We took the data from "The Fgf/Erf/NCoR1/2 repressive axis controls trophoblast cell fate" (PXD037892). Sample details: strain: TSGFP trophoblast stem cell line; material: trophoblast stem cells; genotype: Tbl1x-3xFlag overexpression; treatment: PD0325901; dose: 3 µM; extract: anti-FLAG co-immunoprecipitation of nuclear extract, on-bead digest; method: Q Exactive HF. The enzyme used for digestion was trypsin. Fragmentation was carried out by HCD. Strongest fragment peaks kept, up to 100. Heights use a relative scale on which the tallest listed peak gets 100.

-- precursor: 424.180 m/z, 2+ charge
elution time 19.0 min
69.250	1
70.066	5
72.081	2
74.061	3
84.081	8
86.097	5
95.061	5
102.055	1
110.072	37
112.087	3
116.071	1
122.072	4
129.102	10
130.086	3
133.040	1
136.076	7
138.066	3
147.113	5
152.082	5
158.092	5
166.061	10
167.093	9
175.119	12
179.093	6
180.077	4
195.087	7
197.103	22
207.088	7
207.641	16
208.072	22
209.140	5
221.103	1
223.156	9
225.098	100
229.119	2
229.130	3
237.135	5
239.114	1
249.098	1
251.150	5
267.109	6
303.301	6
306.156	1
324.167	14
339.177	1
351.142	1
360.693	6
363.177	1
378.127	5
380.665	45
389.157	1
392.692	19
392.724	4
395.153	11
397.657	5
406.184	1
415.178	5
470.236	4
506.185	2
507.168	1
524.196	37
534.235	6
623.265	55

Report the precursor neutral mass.
Using (m/z − 1.00728) × 2, the mass is 846.345 Da.

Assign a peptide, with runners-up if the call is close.
SHVEC[+45.9877]AR
Confidence: firm, 99%

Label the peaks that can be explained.
225.098: b2, 623.265: y5, 380.665: y6^2, 524.196: y4, 110.072: imm(H), 197.103: a2, 324.167: b3, 175.119: y1, 395.153: y3, 207.088: b2-H2O, 158.092: y1-NH3, 237.135: internal HV, 209.140: internal HV-CO, 378.127: y3-NH3, 415.178: precursor-H2O^2, 112.087: imm(R-NH3), 229.130: y2-NH3, 506.185: y4-H2O, 72.081: imm(V), 229.119: internal VE, 102.055: imm(E), 306.156: b3-H2O, 507.168: y4-NH3

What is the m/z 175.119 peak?
The identity of the m/z 175.119 peak is y1: the last residue (R), charge 1+.

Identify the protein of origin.
WD40 repeat-containing protein SMU1 (Smu1, Q3UKJ7), residues 215 to 221.

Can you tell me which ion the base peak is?
Ion: b2. m/z: 225.098. Corresponds to the first 2 residues (SH), charge 1+.